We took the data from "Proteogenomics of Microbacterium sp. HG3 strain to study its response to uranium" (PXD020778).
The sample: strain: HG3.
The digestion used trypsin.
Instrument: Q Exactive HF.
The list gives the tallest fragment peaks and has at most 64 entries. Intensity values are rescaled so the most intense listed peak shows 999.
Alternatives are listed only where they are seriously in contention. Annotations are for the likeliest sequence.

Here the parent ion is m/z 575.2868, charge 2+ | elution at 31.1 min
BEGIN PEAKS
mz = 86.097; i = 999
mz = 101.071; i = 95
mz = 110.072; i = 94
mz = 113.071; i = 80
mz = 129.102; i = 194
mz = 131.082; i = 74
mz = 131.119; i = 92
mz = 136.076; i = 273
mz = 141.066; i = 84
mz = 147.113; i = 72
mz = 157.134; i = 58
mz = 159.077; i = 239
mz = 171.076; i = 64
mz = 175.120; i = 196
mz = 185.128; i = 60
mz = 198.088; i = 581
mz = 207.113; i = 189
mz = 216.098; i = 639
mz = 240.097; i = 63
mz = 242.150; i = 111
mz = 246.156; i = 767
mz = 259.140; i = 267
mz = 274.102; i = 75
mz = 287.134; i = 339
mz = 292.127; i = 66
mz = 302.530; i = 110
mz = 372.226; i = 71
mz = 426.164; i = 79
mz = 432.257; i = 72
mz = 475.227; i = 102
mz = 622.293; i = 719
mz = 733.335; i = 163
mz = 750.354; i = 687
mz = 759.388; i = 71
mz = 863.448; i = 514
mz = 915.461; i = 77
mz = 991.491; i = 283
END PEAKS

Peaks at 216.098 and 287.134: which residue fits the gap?
Difference 71.036, in line with alanine (A) (residue mass 71.037).

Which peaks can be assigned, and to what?
175.120 -> y1; 246.156 -> y2; 475.227 -> y4; 622.293 -> y5; 750.354 -> y6; 863.448 -> y7; 991.491 -> y9; 159.077 -> b2; 216.098 -> b3; 287.134 -> b4; 733.335 -> y6-NH3; 141.066 -> b2-H2O; 198.088 -> b3-H2O; 131.082 -> a2; 259.140 -> a4; 157.134 -> int. AL-CO; 185.128 -> int. AL; 242.150 -> int. LQ; 86.097 -> Imm-L/I; 101.071 -> Imm-Q

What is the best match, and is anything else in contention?
ASGALQFNDAR
Confidence: 99%
Lower-ranked matches: n/a